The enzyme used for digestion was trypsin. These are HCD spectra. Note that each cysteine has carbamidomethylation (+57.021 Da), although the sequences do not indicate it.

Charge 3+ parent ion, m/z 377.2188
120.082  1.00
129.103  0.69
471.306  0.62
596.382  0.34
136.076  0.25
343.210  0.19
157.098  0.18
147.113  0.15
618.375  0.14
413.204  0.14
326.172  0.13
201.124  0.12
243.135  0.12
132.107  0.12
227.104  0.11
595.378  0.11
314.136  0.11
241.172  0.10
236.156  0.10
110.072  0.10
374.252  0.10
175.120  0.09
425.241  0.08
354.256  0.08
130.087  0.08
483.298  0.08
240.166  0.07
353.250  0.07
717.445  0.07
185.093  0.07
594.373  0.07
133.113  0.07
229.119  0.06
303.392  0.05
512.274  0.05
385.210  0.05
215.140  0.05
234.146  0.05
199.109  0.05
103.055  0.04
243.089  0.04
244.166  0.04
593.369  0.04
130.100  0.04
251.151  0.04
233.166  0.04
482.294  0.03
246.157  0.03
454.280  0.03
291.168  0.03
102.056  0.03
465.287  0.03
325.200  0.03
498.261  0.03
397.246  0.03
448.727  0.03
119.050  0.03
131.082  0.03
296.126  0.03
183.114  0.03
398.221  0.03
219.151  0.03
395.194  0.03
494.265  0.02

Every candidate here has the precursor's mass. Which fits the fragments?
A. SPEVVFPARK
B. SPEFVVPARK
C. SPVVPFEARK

Option A.

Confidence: 99%
Peak assignments: 147.11 is y1; 374.25 is y3; 471.31 is y4; 236.16 is y4^2+; 618.38 is y5; 717.45 is y6; 185.09 is b2; 314.14 is b3; 413.20 is b4; 512.27 is b5; 129.10 is y1-H2O; 130.09 is y1-NH3; 454.28 is y4-NH3; 296.13 is b3-H2O; 395.19 is b4-H2O; 494.27 is b5-H2O; 157.10 is a2; 385.21 is a4; 199.11 is int. PE-CO; 201.12 is int. EV-CO; 227.10 is int. PE; 229.12 is int. EV; 325.20 is int. PAR; 326.17 is int. PEV; 425.24 is int. PEVV; 102.06 is immonium E; 120.08 is immonium F